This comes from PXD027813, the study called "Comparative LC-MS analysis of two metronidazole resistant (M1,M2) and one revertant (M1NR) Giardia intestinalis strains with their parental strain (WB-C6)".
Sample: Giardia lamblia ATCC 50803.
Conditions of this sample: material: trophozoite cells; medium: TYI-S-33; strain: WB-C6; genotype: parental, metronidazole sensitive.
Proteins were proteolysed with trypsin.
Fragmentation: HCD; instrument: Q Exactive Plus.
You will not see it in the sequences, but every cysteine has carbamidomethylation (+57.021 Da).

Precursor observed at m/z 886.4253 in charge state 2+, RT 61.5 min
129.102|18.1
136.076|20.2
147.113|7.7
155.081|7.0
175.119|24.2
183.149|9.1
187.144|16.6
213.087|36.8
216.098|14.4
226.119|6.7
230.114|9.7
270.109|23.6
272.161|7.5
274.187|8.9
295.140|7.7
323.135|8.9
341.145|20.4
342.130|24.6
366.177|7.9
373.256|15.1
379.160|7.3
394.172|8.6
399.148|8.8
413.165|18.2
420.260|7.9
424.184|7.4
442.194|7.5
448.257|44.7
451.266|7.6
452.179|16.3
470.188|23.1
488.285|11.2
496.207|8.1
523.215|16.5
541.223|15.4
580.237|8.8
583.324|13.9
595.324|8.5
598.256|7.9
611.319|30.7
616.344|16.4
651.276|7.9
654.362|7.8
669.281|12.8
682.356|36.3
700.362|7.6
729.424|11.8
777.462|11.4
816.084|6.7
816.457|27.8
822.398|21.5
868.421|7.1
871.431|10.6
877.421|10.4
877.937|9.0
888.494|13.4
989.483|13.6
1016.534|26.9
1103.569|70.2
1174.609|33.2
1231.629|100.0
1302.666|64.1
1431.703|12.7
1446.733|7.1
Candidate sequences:
  AGPDEAGASEASLQDVVR [0.99]
Modifications: none
Elemental formula: C72H118N22O30
Calculated mass: 1770.8384 Da
Specificity: one end was not made by the enzyme
Order taken from the database: A1-G2, E10-A11
Labelled peaks: 155.081 internal-GP; 175.119 y1; 213.087 internal-PD; 216.098 internal-GAS; 226.119 b3; 270.109 internal-GPD; 272.161 internal-ASL; 274.187 y2; 323.135 b4-H2O; 341.145 b4; 342.130 internal-PDE; 373.256 y3; 399.148 internal-GPDE; 413.165 internal-PDEA; 442.194 a5; 452.179 b5-H2O; 470.188 b5; 488.285 y4; 523.215 b6-H2O; 541.223 b6; 580.237 b7-H2O; 616.344 y5; 651.276 b8-H2O; 669.281 b8; 729.424 y6; 816.457 y7; 822.398 y16++; 877.421 prec-H2O++; 1016.534 y9; 1103.569 y10; 1174.609 y11; 1231.629 y12; 1302.666 y13; 1431.703 y14